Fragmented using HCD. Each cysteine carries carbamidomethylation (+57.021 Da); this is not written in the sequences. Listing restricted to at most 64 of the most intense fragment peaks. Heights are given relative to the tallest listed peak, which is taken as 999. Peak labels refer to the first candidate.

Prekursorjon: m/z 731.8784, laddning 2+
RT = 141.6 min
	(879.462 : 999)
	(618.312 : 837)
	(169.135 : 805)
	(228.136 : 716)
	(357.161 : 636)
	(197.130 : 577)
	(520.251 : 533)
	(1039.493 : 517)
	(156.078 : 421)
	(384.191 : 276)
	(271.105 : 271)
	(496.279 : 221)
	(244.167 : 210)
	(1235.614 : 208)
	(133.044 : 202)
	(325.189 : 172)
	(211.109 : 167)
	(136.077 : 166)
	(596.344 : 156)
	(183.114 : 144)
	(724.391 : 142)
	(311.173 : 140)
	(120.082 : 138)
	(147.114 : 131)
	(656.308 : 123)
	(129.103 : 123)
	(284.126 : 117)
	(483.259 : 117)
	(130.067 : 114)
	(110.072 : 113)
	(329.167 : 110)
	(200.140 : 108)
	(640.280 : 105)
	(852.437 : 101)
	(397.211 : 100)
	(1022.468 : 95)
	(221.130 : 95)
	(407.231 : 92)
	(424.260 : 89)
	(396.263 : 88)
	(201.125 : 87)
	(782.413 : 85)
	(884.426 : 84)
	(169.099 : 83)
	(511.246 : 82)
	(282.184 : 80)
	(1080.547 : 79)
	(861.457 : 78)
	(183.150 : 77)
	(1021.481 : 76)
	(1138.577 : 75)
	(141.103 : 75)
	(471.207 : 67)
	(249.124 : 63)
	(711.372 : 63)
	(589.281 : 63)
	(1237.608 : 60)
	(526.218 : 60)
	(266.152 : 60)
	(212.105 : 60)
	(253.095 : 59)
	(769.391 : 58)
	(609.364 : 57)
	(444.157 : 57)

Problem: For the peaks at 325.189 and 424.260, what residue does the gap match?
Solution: Gap: 99.071 | Match: valine (V) | Residue mass: 99.068

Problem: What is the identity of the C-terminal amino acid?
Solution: H, histidine.

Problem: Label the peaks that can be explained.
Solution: 156.078 [y1 +H], 271.105 [y2 +D], 384.191 [y3 +I], 483.259 [y4 +V], 596.344 [y5 +L], 711.372 [y6 +D], 782.413 [y7 +A], 879.462 [y8 +P], 1039.493 [y9 +C], 520.251 [y9²⁺], 1235.614 [y11 +PV], 618.312 [y11²⁺], 228.136 [b2 +IN], 325.189 [b3 +P], 424.260 [b4 +V], 253.095 [y2-H2O], 861.457 [y8-H2O], 1021.481 [y9-H2O], 511.246 [y9-H2O²⁺], 211.109 [b2-NH3], 407.231 [b4-NH3], 200.140 [a2], 396.263 [a4], 141.103 [int(PA-CO)], 169.099 [int(PA)], 169.135 [int(PV-CO)], 197.130 [int(PV)], 212.105 [int(NP)], 284.126 [int(PAD)], 311.173 [int(NPV)], 357.161 [int(PVC)], 397.211 [int(PADL)], 444.157 [int(CPAD)], 471.207 [int(NPVC)], 496.279 [int(PADLV)], 609.364 [int(PADLVI)], 640.280 [int(PVCPAD)], 110.072 [H immonium], 133.044 [C(cam) immonium]

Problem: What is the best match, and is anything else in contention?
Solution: {"INPVCPADLVIDH": "very strong, 99%"}